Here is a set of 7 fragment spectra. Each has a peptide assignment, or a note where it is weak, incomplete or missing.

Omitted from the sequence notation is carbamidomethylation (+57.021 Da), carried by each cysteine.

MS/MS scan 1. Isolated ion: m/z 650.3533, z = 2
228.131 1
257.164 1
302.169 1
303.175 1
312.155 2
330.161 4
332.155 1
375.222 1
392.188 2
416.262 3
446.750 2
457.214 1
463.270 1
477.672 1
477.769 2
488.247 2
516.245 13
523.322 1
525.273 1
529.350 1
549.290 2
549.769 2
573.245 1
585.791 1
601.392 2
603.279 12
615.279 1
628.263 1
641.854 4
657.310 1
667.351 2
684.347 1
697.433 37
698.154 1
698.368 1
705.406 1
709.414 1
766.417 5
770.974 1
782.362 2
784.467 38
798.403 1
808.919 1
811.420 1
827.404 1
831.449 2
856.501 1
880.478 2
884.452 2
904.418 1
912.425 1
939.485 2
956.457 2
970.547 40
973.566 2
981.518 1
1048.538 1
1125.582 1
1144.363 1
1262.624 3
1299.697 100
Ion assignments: 1299.697 p, 970.547 y8, 784.467 y7, 697.433 y6, 516.245 b3, 603.279 b4, 330.161 b2, 416.262 y3, 488.247 a3, 884.452 b7, 312.155 b2-H2O, 529.350 y4, 1125.582 b9, 523.322 PALQI internal, 302.169 a2
Putative peptide: DK[+86.0368]WSPALQIR - strong, 90%
Chemical formula: C59H94N16O17
Explained intensity: 78%
Protein: Ubiquitin-conjugating enzyme E2 N (Ube2n, P61089)
Residues: 93-102
Measured neutral mass: 1298.692 Da

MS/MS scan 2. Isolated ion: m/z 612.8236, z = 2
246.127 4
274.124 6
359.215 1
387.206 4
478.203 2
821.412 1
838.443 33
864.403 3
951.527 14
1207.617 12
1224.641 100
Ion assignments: 1224.641 p, 838.443 y6, 951.527 y7, 274.124 b2, 387.206 b3, 246.127 a2, 864.403 b7, 478.203 PNHE internal, 359.215 a3, 821.412 y6-NH3
Putative peptide: CIIPNHEK[+86.0368]K - weak, 40%
Measured neutral mass: 1223.633 Da

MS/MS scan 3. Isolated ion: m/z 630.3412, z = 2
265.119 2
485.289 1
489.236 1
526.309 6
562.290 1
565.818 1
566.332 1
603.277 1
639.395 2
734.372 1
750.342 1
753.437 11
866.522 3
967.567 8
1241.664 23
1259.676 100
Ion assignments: 1259.676 p, 753.437 y5, 967.567 y7, 526.309 y3, 866.522 y6, 639.395 y4, 265.119 a2, 489.236 b4-H2O, 565.818 y8^2+, 603.277 b5-H2O, 734.372 b6
Putative peptide: EYTINIHK[+86.0368]R - strong, 85%
Chemical formula: C56H90N16O17
Explained intensity: 83%
Protein: Large ribosomal subunit protein eL31 (Rpl31, P62900)
Residues: 24-32
Measured neutral mass: 1258.668 Da

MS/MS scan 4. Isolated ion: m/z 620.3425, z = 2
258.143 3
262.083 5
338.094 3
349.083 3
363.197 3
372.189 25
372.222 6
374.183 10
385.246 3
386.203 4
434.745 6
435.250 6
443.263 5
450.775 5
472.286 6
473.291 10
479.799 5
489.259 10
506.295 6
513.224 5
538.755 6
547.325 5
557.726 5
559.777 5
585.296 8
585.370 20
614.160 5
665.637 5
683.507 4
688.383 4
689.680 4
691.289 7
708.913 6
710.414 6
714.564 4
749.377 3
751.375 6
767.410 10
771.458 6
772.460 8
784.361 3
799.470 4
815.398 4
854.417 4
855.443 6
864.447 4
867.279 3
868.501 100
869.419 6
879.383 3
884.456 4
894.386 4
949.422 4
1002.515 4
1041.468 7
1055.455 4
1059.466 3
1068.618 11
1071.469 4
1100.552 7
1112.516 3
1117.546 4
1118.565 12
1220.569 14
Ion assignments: 868.501 y7, 372.189 b3, 585.370 y5, 1068.618 y8, 472.286 y4, 771.458 y6, 855.443 b7, 751.375 b6-NH3
Putative peptide: GNK[+72.0211]PWISLPR - moderate, 75%
Measured neutral mass: 1238.670 Da

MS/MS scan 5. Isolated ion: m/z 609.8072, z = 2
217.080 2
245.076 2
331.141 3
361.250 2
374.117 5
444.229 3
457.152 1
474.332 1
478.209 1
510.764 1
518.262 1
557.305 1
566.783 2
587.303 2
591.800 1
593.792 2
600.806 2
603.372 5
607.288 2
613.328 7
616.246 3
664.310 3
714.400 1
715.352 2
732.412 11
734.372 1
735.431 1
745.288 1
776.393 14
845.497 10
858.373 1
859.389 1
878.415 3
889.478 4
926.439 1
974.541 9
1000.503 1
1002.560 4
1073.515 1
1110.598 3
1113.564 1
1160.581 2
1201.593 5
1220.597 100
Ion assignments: 732.412 y5, 845.497 y6, 974.541 y7, 603.372 y4, 374.117 b3, 616.246 b5, 245.076 b2, 600.806 p-H2O^2+, 217.080 a2, 714.400 y5-H2O, 745.288 b6, 858.373 b7, 474.332 y3
Putative peptide: DEELEEIK[+86.0368]K - strong, 85%
Chemical formula: C52H87N11O22
Explained intensity: 24%
Protein: Calcineurin B homologous protein 1 (Chp1, P61022)
Residues: 11-19
Measured neutral mass: 1217.600 Da

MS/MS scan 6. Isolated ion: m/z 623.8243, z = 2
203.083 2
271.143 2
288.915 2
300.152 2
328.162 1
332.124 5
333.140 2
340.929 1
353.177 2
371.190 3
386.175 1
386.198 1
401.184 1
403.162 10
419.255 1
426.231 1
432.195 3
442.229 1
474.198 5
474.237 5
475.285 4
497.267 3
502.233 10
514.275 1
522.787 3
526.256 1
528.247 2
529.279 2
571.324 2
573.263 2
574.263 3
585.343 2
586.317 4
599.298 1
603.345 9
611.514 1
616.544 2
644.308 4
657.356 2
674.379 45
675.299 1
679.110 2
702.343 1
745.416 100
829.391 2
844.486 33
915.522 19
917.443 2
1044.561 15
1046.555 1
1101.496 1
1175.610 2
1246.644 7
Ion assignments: 745.416 y7, 674.379 y6, 844.486 y8, 915.522 y9, 1044.561 y10, 502.233 b5, 403.162 b4, 603.345 y5, 1246.644 p, 332.124 b3, 474.237 a5, 586.317 y5-NH3, 475.285 y4, 644.308 b7, 371.190 EAVA internal, 522.787 y10^2+, 1175.610 y11, 300.152 EAV internal, 203.083 b2, 657.356 y6-NH3, 829.391 b9, 573.263 b6, 514.275 y10-NH3^2+, 386.198 QGK[+72.0211] internal, 328.162 AAQG internal
Putative peptide: AMEAVAAQGK[+72.0211]AK - strong, 85%
Chemical formula: C52H91N15O18S
Explained intensity: 85%
Protein: Phosphoglycerate mutase 2 (Pgam2, O70250)
Residues: 242-253
Measured neutral mass: 1245.634 Da

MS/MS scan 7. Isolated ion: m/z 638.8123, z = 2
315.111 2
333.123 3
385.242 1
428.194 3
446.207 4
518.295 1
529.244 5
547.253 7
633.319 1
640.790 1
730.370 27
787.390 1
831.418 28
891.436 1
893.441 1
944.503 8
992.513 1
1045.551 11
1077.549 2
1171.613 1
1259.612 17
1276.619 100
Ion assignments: 1276.619 p, 831.418 y6, 730.370 y5, 1045.551 y8, 944.503 y7, 547.253 b5, 529.244 b5-H2O, 446.207 b4, 333.123 b3, 428.194 b4-H2O, 315.111 b3-H2O, 633.319 y4, 518.295 y3
Putative peptide: CATITPDEK[+86.0368]R - strong, 90%
Chemical formula: C52H89N15O20S
Explained intensity: 88%
Protein: Isocitrate dehydrogenase [NADP] cytoplasmic (Idh1, O88844)
Residues: 73-82
Measured neutral mass: 1275.610 Da

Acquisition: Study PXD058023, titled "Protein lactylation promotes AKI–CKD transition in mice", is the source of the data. Sample organism: Mus musculus. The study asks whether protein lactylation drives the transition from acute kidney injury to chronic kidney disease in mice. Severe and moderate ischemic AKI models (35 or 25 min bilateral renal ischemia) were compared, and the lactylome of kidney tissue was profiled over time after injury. For digestion, trypsin was used. The peptides were measured on timsTOF Pro. Fragment m/z values are singly charged equivalents where a charge could be assigned, and as recorded otherwise.